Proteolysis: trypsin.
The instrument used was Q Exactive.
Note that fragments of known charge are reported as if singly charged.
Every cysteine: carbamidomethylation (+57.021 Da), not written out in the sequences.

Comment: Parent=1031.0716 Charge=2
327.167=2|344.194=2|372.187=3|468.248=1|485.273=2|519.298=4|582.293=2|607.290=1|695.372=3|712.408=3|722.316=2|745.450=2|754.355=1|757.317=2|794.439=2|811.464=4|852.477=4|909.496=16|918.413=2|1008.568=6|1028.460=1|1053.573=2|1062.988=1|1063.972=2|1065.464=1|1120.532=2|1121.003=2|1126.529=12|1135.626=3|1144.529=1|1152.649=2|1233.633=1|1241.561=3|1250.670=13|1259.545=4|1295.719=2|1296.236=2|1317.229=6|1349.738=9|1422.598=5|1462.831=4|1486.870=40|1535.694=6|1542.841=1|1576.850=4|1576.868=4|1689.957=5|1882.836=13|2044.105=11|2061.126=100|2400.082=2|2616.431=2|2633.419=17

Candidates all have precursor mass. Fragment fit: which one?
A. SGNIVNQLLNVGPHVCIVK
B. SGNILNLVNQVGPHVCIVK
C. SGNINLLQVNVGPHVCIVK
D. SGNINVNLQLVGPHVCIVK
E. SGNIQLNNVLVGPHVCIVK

B = SGNILNLVNQVGPHVCIVK. Matched fragment ions of the b and y series: 9 for A, 16 for B, 12 for C, 9 for D and 9 for E.

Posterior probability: 0.99
What each peak is: y4 (519.298) | y7 (852.477) | y8 (909.496) | y9 (1008.568) | y11 (1250.670) | y12 (1349.738) | y13 (1462.831) | y14 (1576.868) | y15 (1689.957) | b4 (372.187) | b5 (485.273) | b7 (712.408) | b8 (811.464) | b10 (1053.573) | b11 (1152.649) | b15 (1542.841) | y11-17 (1233.633) | b5-17 (468.248) | b6-17 (582.293) | b7-17 (695.372) | b8-17 (794.439) | b11-17 (1135.626) | a4 (344.194) | prec (2061.126)